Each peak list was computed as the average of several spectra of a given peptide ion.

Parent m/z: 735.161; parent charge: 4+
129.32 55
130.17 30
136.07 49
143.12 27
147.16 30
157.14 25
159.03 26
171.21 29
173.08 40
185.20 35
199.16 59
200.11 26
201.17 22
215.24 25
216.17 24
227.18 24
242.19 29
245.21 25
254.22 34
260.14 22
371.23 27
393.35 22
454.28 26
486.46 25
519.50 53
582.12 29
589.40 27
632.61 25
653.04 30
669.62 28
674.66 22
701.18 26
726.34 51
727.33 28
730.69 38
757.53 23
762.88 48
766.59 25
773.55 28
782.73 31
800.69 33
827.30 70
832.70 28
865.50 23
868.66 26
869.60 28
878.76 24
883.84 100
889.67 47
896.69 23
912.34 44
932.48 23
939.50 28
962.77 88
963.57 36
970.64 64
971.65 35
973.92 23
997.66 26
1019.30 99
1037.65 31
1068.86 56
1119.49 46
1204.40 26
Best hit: LATNMGITVITSSQRPALIPFHSLELK
ID confidence: 0.99
Other candidates: none close
Monoisotopic mass: 2936.6157 Da
Backbone bonds with an ion: 13 of 26
Labelled peaks:
| m/z | ion |
|---|---|
| 147.16 | y1 |
| 157.14 | a2 |
| 185.20 | b2 |
| 242.19 | y2-H2O |
| 260.14 | y2 |
| 371.23 | y3-H2O |
| 589.40 | y5 |
| 726.34 | y6 |
| 727.33 | y6 iso1 |
| 730.69 | prec-H2O++++ |
| 868.66 | y15++ |
| 912.34 | y16++ |
| 962.77 | y17++ |
| 970.64 | y8 |
| 971.65 | y8 iso1 |
| 997.66 | b10-NH3 |
| 1019.30 | y18++ |
| 1068.86 | y19++ |
| 1119.49 | y20++ |
| 1204.40 | y22++ |

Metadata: Sample source (organism): Zea mays. Tandem mass spectra were obtained by HCD. The fragment scans are low resolution (about ±0.5 m/z).